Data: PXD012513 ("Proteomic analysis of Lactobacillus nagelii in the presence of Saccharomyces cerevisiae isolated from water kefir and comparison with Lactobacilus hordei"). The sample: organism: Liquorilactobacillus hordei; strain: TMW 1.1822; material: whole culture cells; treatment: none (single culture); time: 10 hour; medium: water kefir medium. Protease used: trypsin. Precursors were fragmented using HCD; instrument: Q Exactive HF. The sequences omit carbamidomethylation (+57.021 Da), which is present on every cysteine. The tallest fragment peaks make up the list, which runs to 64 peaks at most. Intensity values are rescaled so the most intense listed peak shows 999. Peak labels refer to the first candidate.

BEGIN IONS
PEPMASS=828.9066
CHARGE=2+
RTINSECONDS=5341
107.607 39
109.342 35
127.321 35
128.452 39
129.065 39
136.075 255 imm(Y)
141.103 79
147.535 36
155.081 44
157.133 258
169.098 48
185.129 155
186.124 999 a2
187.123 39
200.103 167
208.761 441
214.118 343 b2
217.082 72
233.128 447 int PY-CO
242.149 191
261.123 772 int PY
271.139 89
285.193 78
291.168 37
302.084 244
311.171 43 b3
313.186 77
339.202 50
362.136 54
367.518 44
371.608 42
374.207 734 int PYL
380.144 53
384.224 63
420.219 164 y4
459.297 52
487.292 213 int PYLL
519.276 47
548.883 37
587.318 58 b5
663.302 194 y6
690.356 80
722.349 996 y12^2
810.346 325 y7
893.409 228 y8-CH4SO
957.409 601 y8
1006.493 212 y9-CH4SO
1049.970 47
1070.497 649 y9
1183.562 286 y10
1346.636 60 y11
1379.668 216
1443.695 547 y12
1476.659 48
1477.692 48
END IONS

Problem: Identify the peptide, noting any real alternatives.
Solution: NVPYLLFM(+15.99)NEGSTR
Posterior probability: 99%
Looks chimeric with: LAGAALDTYENESDIFNHDLSGK, 3+, precursor 827.39. Ions: b2 185.129, b3 242.149, y3 291.168, b4 313.186, b5 384.224, y5 519.276